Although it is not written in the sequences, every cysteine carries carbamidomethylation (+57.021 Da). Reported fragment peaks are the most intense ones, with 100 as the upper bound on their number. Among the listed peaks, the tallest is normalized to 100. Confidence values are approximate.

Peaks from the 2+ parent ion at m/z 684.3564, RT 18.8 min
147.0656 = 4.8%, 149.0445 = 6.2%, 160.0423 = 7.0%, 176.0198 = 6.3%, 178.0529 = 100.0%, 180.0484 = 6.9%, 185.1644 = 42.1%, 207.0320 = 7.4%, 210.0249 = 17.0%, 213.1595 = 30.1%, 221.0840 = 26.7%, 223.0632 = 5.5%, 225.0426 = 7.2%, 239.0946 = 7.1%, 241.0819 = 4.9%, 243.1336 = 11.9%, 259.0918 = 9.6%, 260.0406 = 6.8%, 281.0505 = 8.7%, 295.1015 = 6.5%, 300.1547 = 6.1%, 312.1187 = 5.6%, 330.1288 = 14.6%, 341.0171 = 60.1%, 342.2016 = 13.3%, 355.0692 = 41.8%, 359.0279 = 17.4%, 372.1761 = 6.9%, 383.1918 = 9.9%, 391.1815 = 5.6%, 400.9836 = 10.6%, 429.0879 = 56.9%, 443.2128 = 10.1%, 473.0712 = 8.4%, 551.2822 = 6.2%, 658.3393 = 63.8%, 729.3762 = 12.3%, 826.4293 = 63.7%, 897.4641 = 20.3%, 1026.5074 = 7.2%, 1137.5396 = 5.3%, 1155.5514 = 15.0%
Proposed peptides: {"VLEEAPAPGIDEK": "fair, 70%", "VIEEAPAPGIDEK": "speculative, 30%"}
Fragment annotation (first sequence): 185.1644: a2; 213.1595: b2; 312.1187: int. EEA-H2O; 330.1288: int. EEA; 342.2016: b3; 372.1761: int. LEE; 383.1918: int. PGID; 391.1815: y3; 443.2128: int. LEEA; 551.2822: int. PAPGID; 658.3393: y6; 729.3762: y7; 826.4293: y8; 897.4641: y9; 1026.5074: y10; 1137.5396: y11-H2O; 1155.5514: y11

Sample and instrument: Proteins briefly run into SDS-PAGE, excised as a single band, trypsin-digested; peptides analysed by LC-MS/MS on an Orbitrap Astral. Sample details: material: biological traces on historical clothing; extract: SDS-PAGE single band, trypsin digest. Proteins were subjected to digestion with trypsin. Mass spectrometer: Orbitrap Astral.